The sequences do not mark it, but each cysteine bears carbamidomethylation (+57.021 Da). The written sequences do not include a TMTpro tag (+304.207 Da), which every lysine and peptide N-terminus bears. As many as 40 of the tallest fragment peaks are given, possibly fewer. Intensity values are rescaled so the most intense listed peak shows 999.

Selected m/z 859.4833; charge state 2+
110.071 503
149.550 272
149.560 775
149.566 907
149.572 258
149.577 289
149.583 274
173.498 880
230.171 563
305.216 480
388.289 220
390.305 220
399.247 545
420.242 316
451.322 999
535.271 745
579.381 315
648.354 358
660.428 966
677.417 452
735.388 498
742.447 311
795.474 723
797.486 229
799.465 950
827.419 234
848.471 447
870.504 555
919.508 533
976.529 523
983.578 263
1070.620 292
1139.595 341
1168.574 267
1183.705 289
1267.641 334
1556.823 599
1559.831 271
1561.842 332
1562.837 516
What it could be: {"DDLSLAGYQK": "99%"}
Modified residues: only the fixed ones; Chemical formula: C64[13C]14H126N14[15N]4O24; Calculated monoisotopic mass: 1716.9543 Da; Precursor mass error: -1.3 ppm; Backbone bonds with an ion: 9 of 9; Organism: Mus musculus; Observed mass: 1716.952 Da
Peak labels: tag ion 305.22, b1+ 420.24, y1+ 451.32, b2+ 535.27, y2+ 579.38, b3+ 648.35, b4+ 735.39, y3+ 742.45, y4+ 799.47, b5+ 848.47, y5+ 870.50, b6+ 919.51, b7+ 976.53, y7+ 1070.62, b8+ 1139.60, y8+ 1183.71

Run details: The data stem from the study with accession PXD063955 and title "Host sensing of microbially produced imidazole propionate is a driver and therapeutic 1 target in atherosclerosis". This sample is of Mus musculus origin. Protein cleavage by trypsin. Instrument and fragmentation method: Orbitrap Fusion, HCD.